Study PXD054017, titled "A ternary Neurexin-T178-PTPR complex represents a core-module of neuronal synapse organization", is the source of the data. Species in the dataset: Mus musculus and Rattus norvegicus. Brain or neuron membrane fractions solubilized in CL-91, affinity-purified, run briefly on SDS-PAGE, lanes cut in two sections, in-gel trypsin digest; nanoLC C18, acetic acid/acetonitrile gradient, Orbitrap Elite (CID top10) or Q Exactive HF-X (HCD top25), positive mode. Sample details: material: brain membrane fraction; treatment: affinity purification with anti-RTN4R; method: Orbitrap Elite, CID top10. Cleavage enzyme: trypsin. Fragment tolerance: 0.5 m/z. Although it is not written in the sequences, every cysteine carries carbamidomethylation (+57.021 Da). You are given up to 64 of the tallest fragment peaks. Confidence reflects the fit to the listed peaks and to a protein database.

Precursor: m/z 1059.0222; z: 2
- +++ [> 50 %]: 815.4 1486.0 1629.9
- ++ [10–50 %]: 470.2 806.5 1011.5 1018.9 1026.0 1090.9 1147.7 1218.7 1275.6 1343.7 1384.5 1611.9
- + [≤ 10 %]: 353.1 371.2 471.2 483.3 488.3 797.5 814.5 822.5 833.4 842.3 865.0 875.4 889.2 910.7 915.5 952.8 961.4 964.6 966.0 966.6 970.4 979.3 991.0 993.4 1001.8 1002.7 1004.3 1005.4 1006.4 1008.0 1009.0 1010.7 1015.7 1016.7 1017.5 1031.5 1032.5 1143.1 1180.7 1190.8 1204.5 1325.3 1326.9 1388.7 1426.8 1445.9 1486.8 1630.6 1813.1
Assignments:
* 833.4 = y(8)
* 961.4 = y(9) +Q
* 1090.9 = y(10) +E
* 1147.7 = y(11) +G
* 1218.7 = y(12) +A
* 1275.6 = y(13) +G
* 1388.7 = y(14) +L
* 1445.9 = y(15) +G
* 1629.9 = y(17) +PS
* 815.4 = y(17) 2+
* 865.0 = y(18) 2+ +V
* 915.5 = y(19) 2+ +T
* 966.0 = y(20) 2+ +T
* 1001.8 = y(21) 2+ +A
* 488.3 = b(5)
* 842.3 = b(9)
* 970.4 = b(11) +GA
* 1611.9 = y(17)-H2O
* 806.5 = y(17)-H2O 2+
* 371.2 = b(4)-H2O
* 470.2 = b(5)-H2O
* 814.5 = a(9)
* 471.2 = b(5)-H2O iso1
First choice: [Formyl]-SATTVPSGLGAGEQTQEGLTGK
Confidence in the match: fair
Alternative assignments: S[Formyl]ATTVPSGLGAGEQTQEGLTGK [speculative]
Protein: Protein bassoon (Bsn, O88737) | Organism: Mus musculus